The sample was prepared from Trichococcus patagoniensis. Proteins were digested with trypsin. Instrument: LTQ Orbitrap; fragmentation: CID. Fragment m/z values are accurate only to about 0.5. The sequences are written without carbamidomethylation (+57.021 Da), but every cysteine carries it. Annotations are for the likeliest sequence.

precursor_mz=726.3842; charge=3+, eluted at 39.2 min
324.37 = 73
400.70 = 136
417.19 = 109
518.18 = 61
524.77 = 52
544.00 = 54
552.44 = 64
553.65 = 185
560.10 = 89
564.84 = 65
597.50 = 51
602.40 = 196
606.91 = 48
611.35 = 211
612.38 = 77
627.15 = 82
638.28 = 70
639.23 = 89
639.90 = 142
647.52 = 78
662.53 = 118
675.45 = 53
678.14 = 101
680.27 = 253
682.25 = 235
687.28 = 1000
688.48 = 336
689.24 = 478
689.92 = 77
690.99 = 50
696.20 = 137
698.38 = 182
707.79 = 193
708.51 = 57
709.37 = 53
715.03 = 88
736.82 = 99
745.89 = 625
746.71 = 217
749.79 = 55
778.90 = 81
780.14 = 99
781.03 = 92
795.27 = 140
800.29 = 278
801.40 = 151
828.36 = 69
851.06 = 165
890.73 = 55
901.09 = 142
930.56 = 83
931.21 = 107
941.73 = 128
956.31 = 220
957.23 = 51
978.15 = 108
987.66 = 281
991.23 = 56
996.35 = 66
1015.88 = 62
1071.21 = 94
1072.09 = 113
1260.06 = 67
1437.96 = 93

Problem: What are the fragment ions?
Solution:
y6	687.28
y7	800.29
y7²⁺	400.70
y9	956.31
b11²⁺	553.65
b12²⁺	611.35
b13²⁺	639.90
b14²⁺	689.24
b15²⁺	745.89
b17²⁺	851.06
b18²⁺	931.21
b19²⁺	987.66
b20²⁺	1015.88
b12-H2O²⁺	602.40
b14-H2O²⁺	680.27
b15-H2O²⁺	736.82
a7	638.28
y6+i	688.48
y7+i	801.40
y9+i	957.23

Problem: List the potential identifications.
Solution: {"VGHTGTLDPEVDGVLPICIGK": 0.99}

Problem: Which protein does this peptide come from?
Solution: tRNA pseudouridine synthase B (truB, A0A2T5ILR4), residues 31 to 51.